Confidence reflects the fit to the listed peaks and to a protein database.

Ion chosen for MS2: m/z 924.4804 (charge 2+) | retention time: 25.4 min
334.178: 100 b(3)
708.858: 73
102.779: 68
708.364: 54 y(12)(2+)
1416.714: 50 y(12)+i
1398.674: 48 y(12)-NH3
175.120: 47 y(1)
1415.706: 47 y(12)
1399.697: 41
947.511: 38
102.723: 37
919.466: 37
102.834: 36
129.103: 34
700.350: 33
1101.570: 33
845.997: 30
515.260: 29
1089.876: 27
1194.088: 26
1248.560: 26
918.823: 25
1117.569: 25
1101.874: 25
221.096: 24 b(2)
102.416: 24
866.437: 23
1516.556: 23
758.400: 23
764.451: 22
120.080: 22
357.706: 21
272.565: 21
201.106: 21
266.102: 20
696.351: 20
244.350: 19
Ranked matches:
1. GYLVPMVVEQTNRGER - 0.90
PTMs: none
Theoretical neutral mass: 1846.9360 Da
Precursor mass error: +5.6 ppm
Share of listed intensity explained: 29%
Backbone bonds with an ion: 4 of 15
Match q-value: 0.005
Protein match: ATP-dependent Clp protease proteolytic subunit (clpP, A0A8S0WKV6)
Stretches of unproven order: G1-Y2, P5-E15

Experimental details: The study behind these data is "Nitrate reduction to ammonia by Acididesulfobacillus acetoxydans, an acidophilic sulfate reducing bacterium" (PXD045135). Source organism: Acididesulfobacillus acetoxydans. Sample conditions: strain: DSM 29876; material: cells; medium: anoxic basal medium with glycerol and yeast extract; time: mid-exponential phase; treatment: sulfate as electron acceptor (20 mM sulfate). Digestion of the proteins employed trypsin. Instrument used: Orbitrap Exploris 480. Fragmentation used: HCD.